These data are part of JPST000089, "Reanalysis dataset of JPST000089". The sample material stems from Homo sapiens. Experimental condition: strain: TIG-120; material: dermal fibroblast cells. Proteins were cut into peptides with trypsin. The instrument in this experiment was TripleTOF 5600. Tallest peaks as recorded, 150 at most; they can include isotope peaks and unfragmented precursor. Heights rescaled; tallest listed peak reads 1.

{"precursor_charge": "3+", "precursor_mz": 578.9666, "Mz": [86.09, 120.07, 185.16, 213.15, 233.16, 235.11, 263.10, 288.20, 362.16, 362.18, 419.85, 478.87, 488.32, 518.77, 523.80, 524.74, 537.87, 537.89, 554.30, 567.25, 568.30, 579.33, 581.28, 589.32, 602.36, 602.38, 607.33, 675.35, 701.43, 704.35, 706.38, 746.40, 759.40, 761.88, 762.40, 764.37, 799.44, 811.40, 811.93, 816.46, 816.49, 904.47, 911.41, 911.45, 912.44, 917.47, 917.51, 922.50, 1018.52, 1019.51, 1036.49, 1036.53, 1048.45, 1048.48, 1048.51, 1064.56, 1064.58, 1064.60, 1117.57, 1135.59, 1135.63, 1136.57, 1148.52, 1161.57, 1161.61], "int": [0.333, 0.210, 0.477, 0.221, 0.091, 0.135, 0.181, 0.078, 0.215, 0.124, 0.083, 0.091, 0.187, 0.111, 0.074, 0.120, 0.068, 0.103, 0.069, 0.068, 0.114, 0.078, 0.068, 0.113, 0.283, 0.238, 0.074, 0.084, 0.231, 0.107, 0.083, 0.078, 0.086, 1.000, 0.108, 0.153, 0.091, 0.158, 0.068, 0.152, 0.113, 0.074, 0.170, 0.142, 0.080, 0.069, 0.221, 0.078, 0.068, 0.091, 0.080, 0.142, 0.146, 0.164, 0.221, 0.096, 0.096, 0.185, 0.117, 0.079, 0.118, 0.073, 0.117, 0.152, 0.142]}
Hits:
- LVDFVIHFMEEIDK (confidence 90%)
Modified residues: none | Chemical formula: C81H123N17O23S | Calculated monoisotopic mass: 1733.8698 Da | Explained intensity: 21% | Species: Homo sapiens | Precursor neutral mass: 1733.878 Da | Order taken from the database: F4-V5, F8-K14
Assignments: 524.74 -> y8²⁺; 581.28 -> y9²⁺; 704.35 -> y11²⁺; 761.88 -> y12²⁺; 811.40 -> y13²⁺; 911.41 -> y7; 1048.48 -> y8; 1161.57 -> y9